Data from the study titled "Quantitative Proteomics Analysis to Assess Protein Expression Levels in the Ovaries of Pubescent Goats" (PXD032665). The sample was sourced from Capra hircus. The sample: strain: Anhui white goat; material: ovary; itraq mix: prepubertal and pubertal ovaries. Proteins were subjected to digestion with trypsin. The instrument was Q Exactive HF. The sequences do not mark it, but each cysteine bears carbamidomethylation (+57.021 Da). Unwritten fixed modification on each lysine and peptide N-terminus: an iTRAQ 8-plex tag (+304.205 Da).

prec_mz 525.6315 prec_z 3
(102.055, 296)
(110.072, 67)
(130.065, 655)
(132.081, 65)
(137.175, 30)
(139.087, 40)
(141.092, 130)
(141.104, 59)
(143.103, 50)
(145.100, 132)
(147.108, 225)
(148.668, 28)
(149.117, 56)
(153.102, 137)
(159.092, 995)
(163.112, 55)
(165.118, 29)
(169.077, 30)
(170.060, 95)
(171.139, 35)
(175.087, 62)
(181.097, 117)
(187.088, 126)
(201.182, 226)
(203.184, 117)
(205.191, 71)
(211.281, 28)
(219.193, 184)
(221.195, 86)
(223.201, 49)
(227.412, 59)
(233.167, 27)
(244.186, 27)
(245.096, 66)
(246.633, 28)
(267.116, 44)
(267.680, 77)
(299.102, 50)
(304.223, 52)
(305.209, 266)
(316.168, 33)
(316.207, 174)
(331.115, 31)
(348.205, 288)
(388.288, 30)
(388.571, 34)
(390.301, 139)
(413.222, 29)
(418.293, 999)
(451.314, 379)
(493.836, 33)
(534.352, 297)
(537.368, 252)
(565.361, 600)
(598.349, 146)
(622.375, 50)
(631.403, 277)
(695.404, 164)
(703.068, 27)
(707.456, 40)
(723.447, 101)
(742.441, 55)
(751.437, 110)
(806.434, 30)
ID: LFWEPM[+15.9949]K - probable
PTMs: oxidation on M6
Monoisotopic mass: 1573.8788 Da
Mass error: -3.9 ppm
Cleavages seen: 6 of 6
Observed mass: 1573.873 Da
Order not shown by the fragments: none
Peaks accounted for: [(102.055, "E immonium"), (159.092, "W immonium"), (305.209, "cleaved tag"), (316.207, "y3-CH4SO^2+"), (348.205, "y3^2+"), (390.301, "a1"), (418.293, "b1"), (451.314, "y1"), (534.352, "y2-CH4SO"), (537.368, "a2"), (565.361, "b2"), (598.349, "y2"), (631.403, "y3-CH4SO"), (695.404, "y3"), (723.447, "a3"), (751.437, "b3"), (806.434, "y4-H2O")]